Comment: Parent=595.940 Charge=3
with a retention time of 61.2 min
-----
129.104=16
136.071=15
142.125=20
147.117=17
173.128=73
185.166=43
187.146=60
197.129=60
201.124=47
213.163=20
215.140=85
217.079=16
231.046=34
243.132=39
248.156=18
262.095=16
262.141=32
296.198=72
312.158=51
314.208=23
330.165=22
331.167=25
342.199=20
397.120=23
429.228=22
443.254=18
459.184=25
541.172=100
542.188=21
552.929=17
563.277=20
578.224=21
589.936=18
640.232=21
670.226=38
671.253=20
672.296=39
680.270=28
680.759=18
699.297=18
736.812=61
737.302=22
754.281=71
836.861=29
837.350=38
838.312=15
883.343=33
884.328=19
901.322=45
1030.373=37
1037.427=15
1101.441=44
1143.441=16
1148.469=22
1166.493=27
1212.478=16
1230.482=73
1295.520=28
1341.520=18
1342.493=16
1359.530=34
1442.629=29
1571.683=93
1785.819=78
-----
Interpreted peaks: 262.141 (y2) | 670.226 (y3) | 883.343 (y5) | 1030.373 (y6) | 1143.441 (y7) | 1230.482 (y8) | 1359.530 (y9) | 680.270 (y9++) | 736.812 (y10++) | 1571.683 (y11) | 836.861 (y12++) | 215.140 (b2) | 314.208 (b3) | 129.104 (y1-H2O) | 1166.493 (y8-CH4SO) | 1212.478 (y8-H2O) | 1341.520 (y9-H2O) | 1342.493 (y9-NH3) | 671.253 (y9-H2O++) | 197.129 (b2-H2O) | 296.198 (b3-H2O) | 187.146 (a2) | 589.936 (precursor-H2O+++) | 1785.819 (precursor) | 312.158 (int(IES-H2O)) | 330.165 (int(IES)) | 443.254 (int(TVIE))
Candidates:
- ITVIESLM(ox)NVC(gsh)DK - 90%
Mods: oxidation on M8 and glutathionylation on C11; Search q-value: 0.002

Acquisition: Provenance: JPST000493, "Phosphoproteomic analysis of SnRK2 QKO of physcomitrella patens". Conditions of this sample: organism: Physcomitrella patens. Digest: trypsin. These spectra were measured on TripleTOF 5600.